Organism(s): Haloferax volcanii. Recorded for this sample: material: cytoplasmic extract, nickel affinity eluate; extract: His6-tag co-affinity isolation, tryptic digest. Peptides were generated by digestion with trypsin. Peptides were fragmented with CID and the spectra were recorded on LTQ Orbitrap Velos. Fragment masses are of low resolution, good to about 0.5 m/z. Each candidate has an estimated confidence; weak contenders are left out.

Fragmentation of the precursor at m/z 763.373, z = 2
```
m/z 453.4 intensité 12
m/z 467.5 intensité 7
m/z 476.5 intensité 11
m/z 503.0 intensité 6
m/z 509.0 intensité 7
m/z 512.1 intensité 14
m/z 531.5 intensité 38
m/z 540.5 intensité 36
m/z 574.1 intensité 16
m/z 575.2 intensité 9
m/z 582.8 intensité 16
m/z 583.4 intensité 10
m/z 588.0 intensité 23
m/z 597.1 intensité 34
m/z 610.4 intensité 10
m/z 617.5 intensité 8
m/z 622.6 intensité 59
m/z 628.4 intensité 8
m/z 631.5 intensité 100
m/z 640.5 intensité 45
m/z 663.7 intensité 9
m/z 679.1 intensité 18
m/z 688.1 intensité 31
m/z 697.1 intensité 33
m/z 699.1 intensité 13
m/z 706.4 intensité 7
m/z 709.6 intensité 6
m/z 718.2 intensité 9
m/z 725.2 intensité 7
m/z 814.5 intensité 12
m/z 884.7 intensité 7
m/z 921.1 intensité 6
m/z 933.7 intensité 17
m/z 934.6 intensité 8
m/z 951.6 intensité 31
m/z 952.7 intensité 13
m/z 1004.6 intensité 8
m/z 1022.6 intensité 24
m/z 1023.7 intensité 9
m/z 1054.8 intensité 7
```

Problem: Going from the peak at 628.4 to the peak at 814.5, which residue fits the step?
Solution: The gap amounts to 186.1; the matching residue is tryptophan (W) at residue mass 186.1.

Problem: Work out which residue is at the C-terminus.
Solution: Aspartate, symbol D.

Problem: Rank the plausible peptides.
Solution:
1. EAGVDRWHAGLSLD: high

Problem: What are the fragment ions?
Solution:
ion	m/z
b_12²⁺	640.5
b_10²⁺	540.5
b_11²⁺	597.1
b_13²⁺	697.1
b_8	951.6
b_9	1022.6
b_8-H2O	933.7
b_9²⁺	512.1
b_8 isotope	952.7
y_13²⁺	699.1
b_7	814.5
b_8²⁺	476.5
b_6-H2O	610.4
y_12²⁺	663.7
b_9 isotope	1023.7
b_9-H2O	1004.6
b_6	628.4
y_9	1054.8

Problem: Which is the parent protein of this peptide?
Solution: Nucleoside phosphorylase (JK351_09415, A0A8T5CBE3), residues 259 to 272; number of other genes with the same peptide: 2.

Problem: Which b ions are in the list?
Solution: b6, b7, b8, b9, b10, b11, b12 and b13.